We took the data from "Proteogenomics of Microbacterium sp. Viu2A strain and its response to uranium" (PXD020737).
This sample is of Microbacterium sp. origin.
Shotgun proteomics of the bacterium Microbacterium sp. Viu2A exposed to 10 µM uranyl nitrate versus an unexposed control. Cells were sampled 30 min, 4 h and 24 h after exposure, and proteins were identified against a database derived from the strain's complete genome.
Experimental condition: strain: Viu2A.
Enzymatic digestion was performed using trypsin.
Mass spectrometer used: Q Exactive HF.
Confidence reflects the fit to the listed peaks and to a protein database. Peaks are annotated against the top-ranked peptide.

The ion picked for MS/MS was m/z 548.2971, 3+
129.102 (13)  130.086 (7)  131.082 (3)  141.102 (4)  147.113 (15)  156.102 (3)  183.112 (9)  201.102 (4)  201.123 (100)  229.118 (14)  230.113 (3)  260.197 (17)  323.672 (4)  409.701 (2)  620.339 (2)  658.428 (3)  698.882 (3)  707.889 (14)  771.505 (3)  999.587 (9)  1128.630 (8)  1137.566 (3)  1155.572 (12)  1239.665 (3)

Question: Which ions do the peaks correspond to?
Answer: y(1) at 147.113 | y(2) at 260.197 | y(5) at 658.428 | y(6) at 771.505 | y(8) at 999.587 | y(9) at 1128.630 | y(12)++ at 707.889 | b(2) at 229.118 | y(1)-H2O at 129.102 | y(1)-NH3 at 130.086 | y(10)-NH3 at 1239.665 | y(10)-NH3++ at 620.339 | y(12)-H2O++ at 698.882 | a(2) at 201.123 | int TQ at 230.113

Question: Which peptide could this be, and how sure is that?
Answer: DLGTQENNIRLELK
Confidence: 99%

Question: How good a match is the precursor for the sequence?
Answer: Error in ppm: +0.5 (calculated m/z 548.2968).

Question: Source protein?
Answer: DNA-directed RNA polymerase subunit beta' (rpoC, A0AAJ5VCT3, Microbacterium maritypicum), residues 147 to 160.

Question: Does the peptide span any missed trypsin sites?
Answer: Yes, 1; the enzyme did not cut after R10.

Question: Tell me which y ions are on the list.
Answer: y1, y2, y5, y6, y8, y9 and y12.